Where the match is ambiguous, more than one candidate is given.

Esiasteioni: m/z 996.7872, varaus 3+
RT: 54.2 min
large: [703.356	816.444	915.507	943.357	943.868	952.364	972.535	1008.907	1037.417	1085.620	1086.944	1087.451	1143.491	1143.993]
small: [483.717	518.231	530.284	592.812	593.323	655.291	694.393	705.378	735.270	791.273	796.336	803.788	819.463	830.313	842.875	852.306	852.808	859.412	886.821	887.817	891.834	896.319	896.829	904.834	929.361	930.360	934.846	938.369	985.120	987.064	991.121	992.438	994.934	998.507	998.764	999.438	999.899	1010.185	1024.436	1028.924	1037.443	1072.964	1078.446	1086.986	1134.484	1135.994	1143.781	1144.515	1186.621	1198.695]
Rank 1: TSDDTPNHGC[+57.0215]EDASDTSLLGVLPASEATK
Chance of being right: 90%
Could also be: none found
Modifications: carbamidomethylation on C10; Elemental formula: C121H194N34O52S; Calculated monoisotopic mass: 2987.3302 Da; Share of listed intensity explained: 70%
Interpreted peaks:
| m/z | ion |
|---|---|
| 972.535 | y10 |
| 703.356 | y7 |
| 1008.907 | b19++ |
| 816.444 | y8 |
| 1087.451 | b21++ isotope |
| 1143.993 | b22++ isotope |
| 952.364 | b18++ |
| 1086.944 | b21++ |
| 1085.620 | y11 |
| 1037.417 | b20++ |
| 915.507 | y9 |
| 1143.491 | b22++ |
| 943.357 | b18-H2O++ |
| 999.899 | b19-H2O++ |
| 1078.446 | b21-NH3++ |
| 852.808 | b16++ isotope |
| 886.821 | b17-H2O++ |
| 1198.695 | y12 |
| 852.306 | b16++ |
| 735.270 | b14-H2O++ |
| 1134.484 | b22-H2O++ |

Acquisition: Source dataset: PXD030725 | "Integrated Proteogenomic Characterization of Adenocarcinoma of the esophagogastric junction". Species: Homo sapiens. Enzyme: trypsin. Analysis was carried out on autoflex.